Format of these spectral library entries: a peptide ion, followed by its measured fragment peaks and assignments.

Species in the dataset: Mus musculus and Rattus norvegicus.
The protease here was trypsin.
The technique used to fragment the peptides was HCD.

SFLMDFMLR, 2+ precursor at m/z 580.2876
110.072  5
113.072  11
120.082  23 immonium F
129.103  6
136.076  7
144.082  3
162.091  6
169.134  8
175.120  13 y1
201.123  3
207.114  100 a2
207.131  2
207.136  3
217.138  5
233.166  4
235.108  38 b2
288.203  4 y2
302.786  14
327.127  3
342.188  3
348.193  7 b3
394.144  5 MDF internal
402.220  4 y3-NH3
419.243  4 y3
423.453  3
561.922  20
566.315  33 y4
602.308  3
681.340  30 y5
812.382  39 y6
860.118  3
925.464  37 y7
971.294  4
Est. probability: 0.99

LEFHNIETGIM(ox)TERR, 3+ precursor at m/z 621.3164
102.056  13 immonium E
110.072  93 immonium H
120.081  75 immonium F
129.103  25
130.087  9
136.076  48
147.114  13
166.062  12
166.115  44 y2++
175.120  51 y1
199.181  9
200.140  18
215.140  61 a2
228.136  14
243.134  64 b2
247.112  10
249.125  26
249.161  17
252.110  13
257.141  18
277.120  16
285.135  49
331.223  17 y2
392.148  10
458.256  14 y8-CH4SO++
470.250  38
490.256  12 y8++
491.581  41 y12+++
499.267  12 a4
519.273  19
519.608  25
522.776  18 y9-CH4SO++
527.263  11 b4
540.605  19 y13+++
540.940  23 y13+++ M+1
554.777  18 y9++
556.616  16
576.278  17
577.947  19
579.322  33 y10-CH4SO++
599.979  32 prec-CH4SO+++
600.319  39 prec-CH4SO+++ M+1
610.690  47
611.317  29 y10++
627.327  17
636.341  100 y11-CH4SO++
641.311  10 b5
659.330  10 y11-H2O++
659.832  15 y11-NH3++
668.340  66 y11++
678.386  36
689.357  12
696.357  11
704.873  50 y12-CH4SO++
732.408  16
736.864  25 y12++
737.367  26 b6-NH3
778.406  57 y13-CH4SO++
810.397  23 y13++
810.909  29
843.428  11
852.424  13
875.426  10
967.451  34 b8-NH3
Est. probability: 0.99

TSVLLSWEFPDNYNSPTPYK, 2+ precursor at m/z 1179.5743
138.056  7
159.092  15 immonium W
171.077  10 b2-H2O
187.108  7 SV internal
189.088  13 b2
199.182  7 LL-CO internal
213.161  12 VL internal
227.176  12 LL internal
233.130  9 PY-CO internal
261.126  9 PY internal
270.146  100 b3-H2O
274.120  16 SW internal
282.183  16 SVL-H2O internal
284.163  7
288.157  73 b3
300.193  14 SVL internal
302.791  8
314.209  7 LLS internal
316.130  10 WE internal
356.221  10
357.176  10
373.246  13 a4
379.236  7
383.231  25 b4-H2O
395.267  13
397.244  11
401.241  52 b4
403.162  13 SWE internal
407.230  49 y3
426.177  7
452.248  8
469.308  7
470.260  15
478.305  8
486.332  9 a5
488.271  10
496.315  19 b5-H2O
514.325  12 b5
516.248  7 LSWE internal
525.246  17
543.256  8
565.335  8
583.348  10 b6-H2O
587.320  8 y5-H2O
601.355  6 b6
605.333  30 y5
656.341  12
691.273  8 PDNYNS internal
692.369  28 y6
769.417  8
806.410  17 y7
807.399  7
898.469  11 b8-H2O
969.466  12 y8
1083.517  21 y9
1278.568  11 y11-NH3
1295.597  94 y11
1442.661  35 y12
1443.671  39 y12 M+1
1554.692  7 y13-NH3
1571.706  14 y13
1572.710  19 y13 M+1
1758.797  9
1845.828  6
Est. probability: 0.99